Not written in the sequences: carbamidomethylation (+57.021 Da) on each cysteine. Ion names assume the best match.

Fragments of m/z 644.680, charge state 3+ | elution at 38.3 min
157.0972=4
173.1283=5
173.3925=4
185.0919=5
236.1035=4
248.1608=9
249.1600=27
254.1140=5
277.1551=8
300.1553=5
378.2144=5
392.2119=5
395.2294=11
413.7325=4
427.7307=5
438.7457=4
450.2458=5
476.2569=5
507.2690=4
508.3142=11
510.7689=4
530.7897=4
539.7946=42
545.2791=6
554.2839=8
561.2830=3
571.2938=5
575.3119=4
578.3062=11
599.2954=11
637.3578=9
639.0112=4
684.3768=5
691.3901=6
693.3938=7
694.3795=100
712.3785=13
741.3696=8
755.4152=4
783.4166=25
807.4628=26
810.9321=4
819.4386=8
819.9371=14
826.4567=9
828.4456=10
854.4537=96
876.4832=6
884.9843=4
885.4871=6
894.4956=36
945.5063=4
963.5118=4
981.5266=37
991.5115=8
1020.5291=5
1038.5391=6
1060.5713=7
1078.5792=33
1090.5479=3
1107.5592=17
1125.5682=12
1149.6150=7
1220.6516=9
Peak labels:
* 157.0972 = int PS-28
* 185.0919 = int PS
* 248.1608 = y2
* 249.1600 = a2
* 277.1551 = b2
* 300.1553 = int LGQ[Deamidated]
* 392.2119 = b7^2
* 395.2294 = y3
* 427.7307 = b8^2
* 438.7457 = y8-18^2
* 476.2569 = b9^2
* 508.3142 = y4
* 510.7689 = b10-18^2
* 530.7897 = y10-18^2
* 539.7946 = y10^2
* 554.2839 = b11-18^2
* 575.3119 = y11^2
* 599.2954 = b5
* 637.3578 = y5
* 639.0112 = prec-17^3
* 694.3795 = y6
* 712.3785 = b6
* 755.4152 = y15-18^2
* 783.4166 = b7
* 807.4628 = y7
* 819.4386 = y16-18^2
* 819.9371 = y16-17^2
* 826.4567 = a8
* 828.4456 = y16^2
* 854.4537 = b8
* 876.4832 = y8-18
* 884.9843 = y17^2
* 885.4871 = y17^2 iso1
* 894.4956 = y8
* 963.5118 = y9-18
* 981.5266 = y9
* 1020.5291 = b10-18
* 1038.5391 = b10
* 1060.5713 = y10-18
* 1078.5792 = y10
* 1107.5592 = b11-18
* 1125.5682 = b11
* 1149.6150 = y11
* 1220.6516 = y12
Potential peptides:
- YLQGHIAAPSSLGQ[Deamidated]LFTK [99%]
Molecular formula: C89H138N22O26
Calculated monoisotopic mass: 1931.0153 Da
Share of listed intensity explained: 86%
Bond coverage: 14 of 17
Stretches of unproven order: Q3-H5, T17-K18

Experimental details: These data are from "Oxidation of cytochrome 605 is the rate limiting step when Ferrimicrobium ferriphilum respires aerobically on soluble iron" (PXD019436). The sample originates from Ferrimicrobium acidiphilum DSM 19497. The study asks which respiratory proteins let the acidophilic actinobacterium Ferrimicrobium acidiphilum oxidise extracellular ferrous iron, combining in situ absorbance kinetics on intact cells with genomic and proteomic analysis. For the proteome, a single cell pellet was digested and fractionated offline into 12 fractions, each analysed by LC-MS/MS. Sample details: run type: fraction series; strain: DSM 19497; material: cells; fraction: basic reverse phase fraction 03. Proteolysis was carried out with trypsin. The fragmentation method was HCD, and the measurements were made on Orbitrap Fusion.